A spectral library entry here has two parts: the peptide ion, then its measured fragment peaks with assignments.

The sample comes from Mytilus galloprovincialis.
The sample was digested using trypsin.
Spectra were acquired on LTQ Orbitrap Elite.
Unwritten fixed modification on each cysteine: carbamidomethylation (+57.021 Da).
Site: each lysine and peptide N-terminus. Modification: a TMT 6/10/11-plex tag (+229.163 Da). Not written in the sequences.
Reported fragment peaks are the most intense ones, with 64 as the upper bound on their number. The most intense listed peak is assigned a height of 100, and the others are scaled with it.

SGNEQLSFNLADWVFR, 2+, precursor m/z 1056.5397
- 119.427 8%
- 120.080 17% [F immonium]
- 159.091 29% [W immonium]
- 175.119 22% [y1]
- 190.096 8%
- 230.169 53% [intact tag]
- 251.237 81%
- 253.240 71%
- 255.260 61%
- 257.254 57%
- 261.267 59%
- 278.526 8%
- 286.154 9%
- 299.546 8%
- 305.160 18% [y2-NH3]
- 317.202 10% [b1]
- 333.981 9%
- 349.151 12% [internal-SFN]
- 409.965 8%
- 428.878 8%
- 440.820 8%
- 450.671 8%
- 474.136 11%
- 480.847 8%
- 487.222 10%
- 487.943 10%
- 488.266 15% [b3]
- 514.185 9%
- 565.306 9%
- 589.314 15% [a4]
- 604.743 14%
- 607.332 100% [y4]
- 617.309 38% [b4]
- 618.809 9% [y10-H2O 2+]
- 666.384 10%
- 672.020 10%
- 717.369 18% [a5]
- 745.363 65% [b5]
- 764.622 9%
- 858.445 17% [b6]
- 912.728 12%
- 945.482 29% [b7]
- 992.513 11%
- 1026.387 14%
- 1050.274 14%
- 1091.948 11%
- 1095.507 11%
- 1167.595 12% [y9]
- 1206.592 19% [b9]
- 1254.619 42% [y10]
- 1256.759 15%
- 1318.166 13%
- 1367.698 16% [y11]
- 1462.067 14%
- 1470.591 13%
- 1496.764 19%
- 1499.443 15%
- 1505.735 24% [b12]
- 1634.612 18%
- 1653.171 15%
- 1703.558 15%
- 1763.902 15%
- 1953.909 67%
- 1956.939 64%
Probability: 0.99

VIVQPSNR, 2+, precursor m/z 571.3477
- 101.071 6% [Q immonium]
- 112.087 4% [R-NH3 immonium]
- 116.071 2%
- 158.093 4% [y1-NH3]
- 173.150 2%
- 175.119 16% [y1]
- 185.165 3%
- 186.153 3%
- 188.159 5%
- 213.160 2%
- 230.170 57% [intact tag]
- 251.248 61%
- 255.109 3%
- 255.261 58%
- 259.274 84%
- 272.136 5% [y2-NH3]
- 289.162 3% [y2]
- 299.135 3% [internal-PSN]
- 301.243 22% [a1]
- 329.238 32% [b1]
- 342.141 4%
- 351.313 2%
- 359.168 4% [y3-NH3]
- 391.584 3%
- 396.230 2%
- 413.215 3%
- 414.328 3% [a2]
- 427.196 2% [internal-QPSN]
- 433.300 2%
- 439.194 4%
- 442.322 40% [b2]
- 456.220 28% [y4-NH3]
- 473.246 21% [y4]
- 505.358 2%
- 513.398 4% [a3]
- 532.428 2%
- 541.271 2%
- 541.391 45% [b3]
- 549.515 2%
- 558.417 6%
- 566.267 5%
- 584.282 8% [y5-NH3]
- 585.840 2%
- 601.306 7% [y5]
- 641.456 6% [a4]
- 669.450 43% [b4]
- 690.415 2%
- 700.373 22% [y6]
- 777.919 3%
- 790.918 3%
- 795.304 2%
- 808.619 2%
- 813.456 40% [y7]
- 853.535 3% [b6]
- 892.358 3%
- 912.524 23%
- 944.400 3%
- 966.540 5%
- 967.541 11%
- 983.565 19%
- 984.563 100%
- 985.288 2%
- 987.570 52%
- 1141.693 9% [prec]
Probability: 0.99

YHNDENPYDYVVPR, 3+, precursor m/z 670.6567
- 105.629 29%
- 110.072 60% [H immonium]
- 136.076 24% [Y immonium]
- 140.221 30%
- 154.524 25%
- 175.120 61% [y1]
- 194.069 27%
- 215.641 29%
- 224.840 32%
- 230.171 55% [intact tag]
- 233.330 41%
- 236.159 29%
- 236.806 26%
- 239.765 27%
- 242.907 26%
- 250.758 25%
- 251.249 84%
- 255.146 53% [y2-NH3]
- 255.262 74%
- 255.840 25%
- 259.274 100%
- 272.173 60% [y2]
- 301.673 26%
- 307.303 25%
- 307.449 25%
- 350.872 27%
- 356.407 25%
- 393.236 68% [b1]
- 399.896 28%
- 409.066 26%
- 422.284 29%
- 424.136 26%
- 425.506 28%
- 502.300 34% [a2]
- 506.317 34%
- 525.519 33%
- 530.295 63% [b2]
- 535.903 28%
- 614.253 35%
- 615.619 42%
- 633.375 91% [y5]
- 638.997 34%
- 679.396 34%
- 737.214 38%
- 748.400 67% [y6]
- 759.359 74% [b4]
- 785.714 32%
- 851.457 53%
- 911.469 46% [y7]
- 1002.448 47% [b6]
- 1049.592 42%
- 1105.340 40%
- 1122.555 50% [y9]
- 1254.316 49%
- 1476.700 48%
- 1476.866 43%
- 1606.208 49%
- 1607.117 47%
- 1613.531 48%
- 1686.101 51%
- 1911.248 53%
- 1924.008 55%
- 1925.218 69%
- 1987.361 67%
Probability: 0.99